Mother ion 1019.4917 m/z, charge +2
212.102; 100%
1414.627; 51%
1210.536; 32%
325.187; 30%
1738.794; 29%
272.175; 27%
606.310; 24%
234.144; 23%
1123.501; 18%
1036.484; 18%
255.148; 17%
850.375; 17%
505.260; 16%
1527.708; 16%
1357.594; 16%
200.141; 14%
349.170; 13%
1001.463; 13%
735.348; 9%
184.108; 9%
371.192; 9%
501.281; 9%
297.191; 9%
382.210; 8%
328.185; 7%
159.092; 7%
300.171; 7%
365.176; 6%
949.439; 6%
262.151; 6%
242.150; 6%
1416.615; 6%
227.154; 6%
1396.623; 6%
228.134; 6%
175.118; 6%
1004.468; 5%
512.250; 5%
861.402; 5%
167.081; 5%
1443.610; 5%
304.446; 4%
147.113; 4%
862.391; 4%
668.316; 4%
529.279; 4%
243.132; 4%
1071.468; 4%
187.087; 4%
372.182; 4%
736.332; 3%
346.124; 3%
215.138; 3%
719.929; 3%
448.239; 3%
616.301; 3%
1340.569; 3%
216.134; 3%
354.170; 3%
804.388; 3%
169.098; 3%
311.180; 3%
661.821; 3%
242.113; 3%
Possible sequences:
1. WLPNIGFSSSVDETGVDSK - high
Calculated monoisotopic mass: 2036.9691 Da
Error: -0.1 ppm
Share of listed intensity explained: 72%
Cleavages seen: 16 of 18
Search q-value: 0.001
Taxon: Homo sapiens
Precursor neutral mass: 2036.969 Da
Cleavage: one end was not made by the enzyme
Residues the ladder does not order: W1-L2, P3-N4
What each peak is: 147.113 -> y1; 234.144 -> y2; 349.170 -> y3; 448.239 -> y4; 505.260 -> y5; 606.310 -> y6; 735.348 -> y7; 850.375 -> y8; 949.439 -> y9; 1036.484 -> y10; 1123.501 -> y11; 1210.536 -> y12; 1357.594 -> y13; 1414.627 -> y14; 1527.708 -> y15; 1738.794 -> y17; 300.171 -> b2; 216.134 -> y2-18; 1340.569 -> y13-17; 1396.623 -> y14-18; 861.402 -> y17-17^2+; 272.175 -> a2; 184.108 -> internal-PN-28; 212.102 -> internal-PN; 228.134 -> internal-NI; 325.187 -> internal-LPN; 346.124 -> internal-DET; 382.210 -> internal-PNIG; 159.092 -> imm(W)

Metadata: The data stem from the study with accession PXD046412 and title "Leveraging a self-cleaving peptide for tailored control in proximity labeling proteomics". The sample comes from Homo sapiens. Experimental condition: material: cells; extract: streptavidin pull-down of biotinylated proteins. Protease used: trypsin. Acquisition instrument: Q Exactive HF. Fragments with a clear isotope pattern were recalculated as singly charged ions.